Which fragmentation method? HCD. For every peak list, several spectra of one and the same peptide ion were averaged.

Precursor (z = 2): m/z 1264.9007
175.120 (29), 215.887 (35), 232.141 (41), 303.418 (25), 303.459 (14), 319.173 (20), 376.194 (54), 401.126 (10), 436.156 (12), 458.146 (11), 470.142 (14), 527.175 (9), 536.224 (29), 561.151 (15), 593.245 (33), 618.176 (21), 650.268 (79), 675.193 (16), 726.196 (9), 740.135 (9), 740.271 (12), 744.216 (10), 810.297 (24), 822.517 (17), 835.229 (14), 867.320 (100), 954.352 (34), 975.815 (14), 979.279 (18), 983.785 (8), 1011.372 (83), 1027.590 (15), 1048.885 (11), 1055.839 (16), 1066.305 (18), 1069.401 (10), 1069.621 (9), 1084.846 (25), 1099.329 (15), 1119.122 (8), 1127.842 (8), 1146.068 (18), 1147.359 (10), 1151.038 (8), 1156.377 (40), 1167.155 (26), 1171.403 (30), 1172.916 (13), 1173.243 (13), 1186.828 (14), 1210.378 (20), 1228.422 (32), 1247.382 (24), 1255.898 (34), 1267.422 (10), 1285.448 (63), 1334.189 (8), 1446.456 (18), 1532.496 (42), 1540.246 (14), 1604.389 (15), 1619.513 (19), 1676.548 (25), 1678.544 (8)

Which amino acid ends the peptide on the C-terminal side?
Arginine (R)

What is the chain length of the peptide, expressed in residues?
27 amino acid residues.

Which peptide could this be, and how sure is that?
GC[Carbamidomethyl]GSGC[Carbamidomethyl]GGC[Carbamidomethyl]GSSC[Carbamidomethyl]GGC[Carbamidomethyl]GSGC[Carbamidomethyl]GGC[Carbamidomethyl]GSGR 0.99

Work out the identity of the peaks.
175.120  y1
232.141  y2
319.173  y3
376.194  y4
401.126  b5-H2O
536.224  y5
561.151  b6-H2O
593.245  y6
618.176  b7-H2O
650.268  y7
675.193  b8-H2O
810.297  y8
835.229  b9-H2O
867.320  y9
954.352  y10
975.815  y21(2+)
979.279  b11-H2O
1011.372  y11
1055.839  y22(2+)
1066.305  b12-H2O
1147.359  y25-H2O(2+)
1156.377  y25(2+)
1171.403  y12
1228.422  y13
1255.898  prec-H2O(2+)
1267.422  y14-H2O
1285.448  y14
1532.496  y16
1676.548  y18

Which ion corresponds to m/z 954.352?
m/z 954.352 is due to y10, that is, the last 10 residues (SGCGGCGSGR), charge 1+.